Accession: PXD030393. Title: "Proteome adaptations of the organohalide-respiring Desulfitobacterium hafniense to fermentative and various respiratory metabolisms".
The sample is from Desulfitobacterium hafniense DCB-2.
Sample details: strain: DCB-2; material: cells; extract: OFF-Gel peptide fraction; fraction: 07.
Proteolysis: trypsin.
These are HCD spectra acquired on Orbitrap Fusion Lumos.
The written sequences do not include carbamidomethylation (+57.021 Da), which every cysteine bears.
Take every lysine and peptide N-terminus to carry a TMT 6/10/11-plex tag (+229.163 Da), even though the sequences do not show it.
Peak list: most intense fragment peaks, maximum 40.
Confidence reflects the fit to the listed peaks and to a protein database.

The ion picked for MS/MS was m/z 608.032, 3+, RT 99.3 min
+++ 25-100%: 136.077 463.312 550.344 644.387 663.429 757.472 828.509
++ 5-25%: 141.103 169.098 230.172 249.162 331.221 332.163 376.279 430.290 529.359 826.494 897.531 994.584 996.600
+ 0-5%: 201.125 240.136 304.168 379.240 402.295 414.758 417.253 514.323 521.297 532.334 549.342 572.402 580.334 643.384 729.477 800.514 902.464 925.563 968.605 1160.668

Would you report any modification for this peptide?
Modifications to report: none.

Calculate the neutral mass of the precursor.
1821.074 Da, where the mass equals 3 times (m/z − 1.00728).

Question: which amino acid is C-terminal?
Lysine [K].

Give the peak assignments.
376.279 [y1 +K], 463.312 [y2 +S], 550.344 [y3 +S], 663.429 [y4 +L], 826.494 [y5 +Y], 897.531 [y6 +A], 994.584 [y7 +P], 331.221 [b1 +T], 430.290 [b2 +V], 529.359 [b3 +V], 644.387 [b4 +D], 757.472 [b5 +I], 828.509 [b6 +A], 925.563 [b7 +P], 996.600 [b8 +A], 532.334 [y3-H2O], 402.295 [a2], 729.477 [a5], 800.514 [a6], 968.605 [a8], 141.103 [internal AP-CO], 169.098 [internal AP], 201.125 [internal LS], 240.136 [internal APA], 332.163 [internal PAY], 136.077 [immonium Y], 230.172 [cleaved tag]

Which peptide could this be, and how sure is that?
TVVDIAPAYLSSK
Confidence in the match: 0.99

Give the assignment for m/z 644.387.
The peak at m/z 644.387 belongs to b4, i.e. the first 4 residues (TVVD), charge 1+.